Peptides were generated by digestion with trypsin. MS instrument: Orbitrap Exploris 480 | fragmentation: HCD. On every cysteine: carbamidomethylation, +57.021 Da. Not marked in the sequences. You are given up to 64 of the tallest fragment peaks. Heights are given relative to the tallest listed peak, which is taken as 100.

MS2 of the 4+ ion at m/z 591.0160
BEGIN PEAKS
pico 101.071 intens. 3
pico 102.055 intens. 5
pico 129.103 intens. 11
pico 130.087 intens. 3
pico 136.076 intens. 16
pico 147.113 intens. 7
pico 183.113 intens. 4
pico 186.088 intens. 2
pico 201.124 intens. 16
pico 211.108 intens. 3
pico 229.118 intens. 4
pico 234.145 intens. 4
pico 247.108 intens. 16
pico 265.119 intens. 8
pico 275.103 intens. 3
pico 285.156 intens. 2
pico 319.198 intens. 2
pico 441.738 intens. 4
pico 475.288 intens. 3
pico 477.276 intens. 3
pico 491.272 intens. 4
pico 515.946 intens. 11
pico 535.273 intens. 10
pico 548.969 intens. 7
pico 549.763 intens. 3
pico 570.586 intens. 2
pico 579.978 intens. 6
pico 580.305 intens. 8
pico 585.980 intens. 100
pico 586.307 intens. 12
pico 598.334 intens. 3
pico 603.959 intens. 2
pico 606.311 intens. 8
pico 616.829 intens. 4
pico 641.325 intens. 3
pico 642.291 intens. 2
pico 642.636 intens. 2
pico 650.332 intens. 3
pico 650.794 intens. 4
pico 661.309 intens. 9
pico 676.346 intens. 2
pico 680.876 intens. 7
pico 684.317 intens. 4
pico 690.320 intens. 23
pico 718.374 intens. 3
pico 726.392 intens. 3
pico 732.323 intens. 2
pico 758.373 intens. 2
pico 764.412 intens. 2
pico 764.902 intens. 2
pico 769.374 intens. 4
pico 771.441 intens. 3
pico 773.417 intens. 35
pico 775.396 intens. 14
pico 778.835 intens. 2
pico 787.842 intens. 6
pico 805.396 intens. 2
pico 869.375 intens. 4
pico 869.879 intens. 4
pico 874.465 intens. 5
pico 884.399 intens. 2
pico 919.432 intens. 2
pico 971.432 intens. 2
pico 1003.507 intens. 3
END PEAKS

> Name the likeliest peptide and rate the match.
1. EYSGDASHKSKEASDYASETAK (confidence 0.99)

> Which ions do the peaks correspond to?
102.055 a1
129.103 y1-H2O
130.087 y1-NH3
136.076 immonium Y
147.113 y1
201.124 y2-NH3
265.119 a2
275.103 b2-H2O
319.198 y3
535.273 y5
603.959 y17+++
606.311 y6
661.309 y19+++
690.320 y20+++
769.374 y7
787.842 b15-H2O++
869.375 b16-H2O++
869.879 b16-H2O++ iso1
884.399 y8
971.432 y9
Probable co-eluting peptide: EVGQKTKEVGQDIQSK/3 at m/z 591.98, with b2 229.118, y2 234.145, y4 475.288, y6 718.374, b7 771.441, y7 775.396, y8 874.465, y9 1003.507